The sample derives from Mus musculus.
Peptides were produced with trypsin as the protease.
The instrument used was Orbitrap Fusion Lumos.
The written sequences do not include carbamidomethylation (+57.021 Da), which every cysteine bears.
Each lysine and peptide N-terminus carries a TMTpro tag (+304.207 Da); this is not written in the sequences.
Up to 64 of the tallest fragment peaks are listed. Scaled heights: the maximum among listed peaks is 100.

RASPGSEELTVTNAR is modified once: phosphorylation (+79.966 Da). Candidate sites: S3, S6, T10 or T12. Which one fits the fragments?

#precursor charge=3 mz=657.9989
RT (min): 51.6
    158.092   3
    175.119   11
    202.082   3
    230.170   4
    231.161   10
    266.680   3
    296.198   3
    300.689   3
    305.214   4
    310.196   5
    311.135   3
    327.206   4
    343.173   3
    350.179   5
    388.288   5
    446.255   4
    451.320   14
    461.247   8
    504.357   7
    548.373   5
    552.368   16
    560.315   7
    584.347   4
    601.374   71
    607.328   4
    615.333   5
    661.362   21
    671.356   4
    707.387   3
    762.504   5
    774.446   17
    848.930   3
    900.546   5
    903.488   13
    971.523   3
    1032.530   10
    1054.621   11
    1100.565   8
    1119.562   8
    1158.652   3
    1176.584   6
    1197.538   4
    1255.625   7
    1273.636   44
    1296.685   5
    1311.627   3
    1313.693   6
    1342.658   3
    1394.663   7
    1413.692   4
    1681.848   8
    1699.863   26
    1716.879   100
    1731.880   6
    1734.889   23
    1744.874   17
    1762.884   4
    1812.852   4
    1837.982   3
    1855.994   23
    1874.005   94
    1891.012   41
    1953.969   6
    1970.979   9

A modification at S3 accounts for y10+ at 1119.562, y11+ at 1176.584 and y12+ at 1273.636, whereas one at S6 does not. Placement on S3 fits y6+ at 661.362, y7+ at 774.446 and y12+ at 1273.636; placement on T10 does not. Ion(s) y6+ at 661.362, y7+ at 774.446 and y12+ at 1273.636: match for S3, no match for T12. The modification sits at S3, so the peptide is RAS[+79.9663]PGSEELTVTNAR.

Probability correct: 99%
Peak assignments: 175.119 y1+ +R; 461.247 y4+ +TNA; 560.315 y5+ +V; 661.362 y6+ +T; 774.446 y7+ +L; 903.488 y8+ +E; 1032.530 y9+ +E; 1119.562 y10+ +S; 1176.584 y11+ +G; 1273.636 y12+ +P; 231.161 b1++ +R; 266.680 b2++ +A; 350.179 b3++ +S[+79.9663]; 1311.627 b9+; 158.092 y1-NH3+; 343.173 y3-NH3+; 1255.625 y12-H2O+; 1342.658 y13-H3PO4+; 1413.692 y14-H3PO4+; 601.374 b3-H3PO4+; 971.523 b7-H3PO4+; 1100.565 b8-H3PO4+; 607.328 b9-H3PO4++; 1394.663 b10-H2O+; 707.387 b11-H3PO4++; 504.357 a2+; 671.356 a3+; 305.214 whole tag